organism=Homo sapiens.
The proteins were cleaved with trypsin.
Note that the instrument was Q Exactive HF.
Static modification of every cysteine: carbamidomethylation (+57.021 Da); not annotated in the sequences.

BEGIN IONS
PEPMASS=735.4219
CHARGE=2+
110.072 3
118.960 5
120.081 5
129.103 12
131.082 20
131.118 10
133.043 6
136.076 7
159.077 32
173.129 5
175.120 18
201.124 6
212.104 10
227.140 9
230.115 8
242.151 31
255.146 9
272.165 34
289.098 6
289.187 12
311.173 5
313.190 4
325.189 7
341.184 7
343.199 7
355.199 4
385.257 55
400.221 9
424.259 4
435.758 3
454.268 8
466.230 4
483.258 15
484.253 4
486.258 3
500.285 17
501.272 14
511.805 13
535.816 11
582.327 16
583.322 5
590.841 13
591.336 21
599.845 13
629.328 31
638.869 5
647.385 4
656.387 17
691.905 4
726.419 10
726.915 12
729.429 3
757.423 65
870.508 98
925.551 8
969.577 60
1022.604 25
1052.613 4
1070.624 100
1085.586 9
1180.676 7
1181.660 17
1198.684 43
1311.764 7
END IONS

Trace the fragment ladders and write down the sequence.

Precursor (2+) at m/z 735.4219: neutral mass 1468.829 Da.

The y ladder begins at 19.018 (water plus a proton) and is read from the C-terminus:
y1 175.120: +156.102 = R
y3 385.257: +210.137 = tentatively L/I + P, order unknown
y4 500.285: +115.028 = D
y5 629.328: +129.043 = E
y6 757.423: +128.095 = K
y7 870.508: +113.085 = L/I
y8 969.577: +99.069 = V
y9 1070.624: +101.047 = T
y11 1311.764: +241.140 = tentatively L/I + Q, order unknown
From the last y ion to the intact peptide (MH+): 158.07 = tentatively A + S, or G + T, order unknown

b series, N-terminal residue first, counted from a proton (1.007):
b2 159.077: +158.070 = tentatively A + S, or G + T, order unknown
b3 272.165: +113.088 = L/I
b4 400.221: +128.056 = Q
b5 501.272: +101.051 = T
b? 1085.586: +584.314 = a stretch of undetermined residues
Taking water and the last b ion from MH+ leaves 366.24 = a stretch of undetermined residues

Sequence with mass gaps: <158.070>LQTVLKED<210.137>R. L = Leu or Ile.

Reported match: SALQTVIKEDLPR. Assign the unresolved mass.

- SA: calculated 158.069, observed 158.070
- LP: calculated 210.137, observed 210.137
Total: 1468.825 Da calculated, 1468.829 Da from the precursor.

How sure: 99%
Identified fragments: 175.120: y(1), 385.257: y(3), 500.285: y(4), 629.328: y(5), 757.423: y(6), 870.508: y(7), 435.758: y(7) 2+, 969.577: y(8), 1070.624: y(9), 535.816: y(9) 2+, 1311.764: y(11), 656.387: y(11) 2+, 691.905: y(12) 2+, 159.077: b(2), 272.165: b(3), 400.221: b(4), 501.272: b(5), 1085.586: b(10), 599.845: b(11) 2+, 255.146: y(2)-NH3, 1052.613: y(9)-H2O, 647.385: y(11)-H2O 2+, 483.258: b(5)-H2O, 582.327: b(6)-H2O, 131.082: a(2), 726.419: precursor-H2O 2+, 726.915: precursor-NH3 2+, 173.129: int. TV-CO, 201.124: int. TV, 212.104: int. QT-H2O, 230.115: int. QT, 242.151: int. LQ, 313.190: int. ALQ, 325.189: int. LQT-H2O, 343.199: int. LQT, 486.258: int. IKED